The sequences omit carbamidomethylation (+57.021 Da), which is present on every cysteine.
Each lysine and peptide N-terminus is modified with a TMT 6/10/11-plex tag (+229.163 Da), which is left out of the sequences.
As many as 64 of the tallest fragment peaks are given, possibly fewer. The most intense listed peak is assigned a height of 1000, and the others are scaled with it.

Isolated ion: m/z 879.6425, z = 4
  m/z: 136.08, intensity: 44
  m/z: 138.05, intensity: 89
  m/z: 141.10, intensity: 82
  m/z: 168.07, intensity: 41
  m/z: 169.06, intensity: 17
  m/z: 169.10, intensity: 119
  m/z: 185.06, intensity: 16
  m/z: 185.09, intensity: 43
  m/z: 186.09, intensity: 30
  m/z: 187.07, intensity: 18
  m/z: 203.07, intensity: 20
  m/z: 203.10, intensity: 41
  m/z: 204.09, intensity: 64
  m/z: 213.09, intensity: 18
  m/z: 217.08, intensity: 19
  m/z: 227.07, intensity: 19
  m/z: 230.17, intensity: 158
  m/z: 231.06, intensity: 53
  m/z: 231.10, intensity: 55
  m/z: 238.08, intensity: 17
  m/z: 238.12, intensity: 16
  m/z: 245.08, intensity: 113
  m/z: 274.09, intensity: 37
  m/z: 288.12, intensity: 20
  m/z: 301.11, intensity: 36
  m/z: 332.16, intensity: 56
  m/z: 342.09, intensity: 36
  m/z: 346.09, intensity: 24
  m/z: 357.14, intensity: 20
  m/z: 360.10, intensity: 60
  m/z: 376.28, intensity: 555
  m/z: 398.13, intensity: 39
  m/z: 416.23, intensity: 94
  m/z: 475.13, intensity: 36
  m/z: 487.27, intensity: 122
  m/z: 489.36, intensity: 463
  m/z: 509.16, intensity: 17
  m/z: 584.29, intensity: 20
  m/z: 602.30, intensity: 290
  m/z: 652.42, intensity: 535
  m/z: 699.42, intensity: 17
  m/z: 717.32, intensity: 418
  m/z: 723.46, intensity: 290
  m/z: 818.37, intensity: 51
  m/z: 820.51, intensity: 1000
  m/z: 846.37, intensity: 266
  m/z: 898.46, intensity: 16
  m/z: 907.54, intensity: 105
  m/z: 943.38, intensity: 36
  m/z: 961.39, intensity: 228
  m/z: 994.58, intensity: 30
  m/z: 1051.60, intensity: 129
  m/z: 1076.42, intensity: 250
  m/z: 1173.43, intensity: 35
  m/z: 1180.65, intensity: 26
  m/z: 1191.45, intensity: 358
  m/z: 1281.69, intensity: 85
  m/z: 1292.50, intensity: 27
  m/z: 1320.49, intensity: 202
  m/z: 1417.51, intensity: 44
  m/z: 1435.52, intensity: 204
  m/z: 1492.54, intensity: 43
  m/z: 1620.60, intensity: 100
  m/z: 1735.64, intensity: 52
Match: GEADDEDDDEDGQDNQGTVTEGSSPAYLK
Estimated probability: 0.99
Mods: only the fixed ones
Calculated monoisotopic mass: 3514.5385 Da
Precursor mass error: +0.7 ppm
Bond coverage: 23 of 28
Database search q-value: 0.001
From protein: Protein polybromo-1 (PBRM1, Q86U86)
Labelled peaks: 136.08 = immonium Y, 141.10 = internal PA-CO, 169.10 = internal PA, 185.09 = internal SP, 186.09 = internal GQ, 187.07 = internal AD, 203.07 = internal DD-CO, 203.10 = internal TE-CO, 213.09 = internal TE-H2O, 217.08 = internal DE-CO, 227.07 = internal DE-H2O, 230.17 = intact tag, 231.06 = internal DD, 231.10 = internal TE, 245.08 = internal DE, 288.12 = internal TEG, 301.11 = internal DGQ, 332.16 = internal PAY, 342.09 = internal DDE-H2O, 346.09 = internal DDD, 360.10 = internal DDE, 376.28 = y1, 416.23 = b2, 475.13 = internal DDED, 487.27 = b3, 489.36 = y2, 584.29 = b4-H2O, 602.30 = b4, 652.42 = y3, 717.32 = b5, 723.46 = y4, 818.37 = a6, 820.51 = y5, 846.37 = b6, 907.54 = y6, 943.38 = b7-H2O, 961.39 = b7, 994.58 = y7, 1051.60 = y8, 1076.42 = b8, 1173.43 = b9-H2O, 1180.65 = y9, 1191.45 = b9, 1281.69 = y10, 1292.50 = a10, 1320.49 = b10, 1417.51 = b11-H2O, 1435.52 = b11, 1492.54 = b12, 1620.60 = b13, 1735.64 = b14

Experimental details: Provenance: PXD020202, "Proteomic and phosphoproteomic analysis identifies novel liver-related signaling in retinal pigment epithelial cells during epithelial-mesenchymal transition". The sample analysed here came from Homo sapiens. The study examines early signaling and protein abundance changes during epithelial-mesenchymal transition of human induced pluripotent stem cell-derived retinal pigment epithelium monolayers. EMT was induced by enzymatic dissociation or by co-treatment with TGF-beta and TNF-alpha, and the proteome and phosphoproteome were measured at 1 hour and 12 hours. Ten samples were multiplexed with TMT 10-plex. Conditions of this sample: strain: hiPSC-derived retinal pigment epithelium (from IMR-90 fibroblast iPSCs); material: cells. Protease: trypsin. The instrument in this experiment was Q Exactive. Processing: isotope clusters collapsed and converted to charge 1; other peaks left as measured.